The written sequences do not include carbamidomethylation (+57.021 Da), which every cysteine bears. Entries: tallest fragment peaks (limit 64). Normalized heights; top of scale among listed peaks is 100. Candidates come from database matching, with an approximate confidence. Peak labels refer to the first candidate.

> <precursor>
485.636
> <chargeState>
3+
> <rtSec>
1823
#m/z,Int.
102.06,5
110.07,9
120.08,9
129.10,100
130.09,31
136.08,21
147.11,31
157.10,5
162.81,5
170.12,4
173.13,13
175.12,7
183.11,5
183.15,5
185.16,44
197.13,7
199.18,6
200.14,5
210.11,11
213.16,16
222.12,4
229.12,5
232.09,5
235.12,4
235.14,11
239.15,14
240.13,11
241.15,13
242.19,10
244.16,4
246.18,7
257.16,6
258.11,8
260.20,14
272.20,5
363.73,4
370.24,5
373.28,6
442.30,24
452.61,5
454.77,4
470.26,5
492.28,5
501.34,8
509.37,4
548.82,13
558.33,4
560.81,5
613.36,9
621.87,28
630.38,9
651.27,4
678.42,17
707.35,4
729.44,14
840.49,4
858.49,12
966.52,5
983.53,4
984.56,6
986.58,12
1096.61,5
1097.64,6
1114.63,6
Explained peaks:
ion	m/z
imm E	102.06
y1-H2O+	129.10
y1-NH3+	130.09
y1+	147.11
a2+	185.16
b2+	213.16
int EV	229.12
y2-H2O+	242.19
int KQ	257.16
int EQ	258.11
y2+	260.20
b6++	363.73
int LKQ	370.24
y3+	373.28
y11+++	452.61
int VEQL	470.26
y4+	501.34
y9-H2O++	548.82
y5-NH3+	613.36
y10++	621.87
y5+	630.38
y11++	678.42
y6+	729.44
y7-H2O+	840.49
y7+	858.49
y8+	986.58
y9-NH3+	1097.64
y9+	1114.63
Matches:
1. VLKQKEVEQLIK - 99%
Calculated monoisotopic mass: 1453.8868 Da | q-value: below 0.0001 | Precursor neutral mass: 1453.886 Da

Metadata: The sample was prepared from Homo sapiens. The sample: treatment: untreated. The protease used was trypsin. The measurements used Orbitrap Exploris 240 as the mass spectrometer and HCD for fragmentation.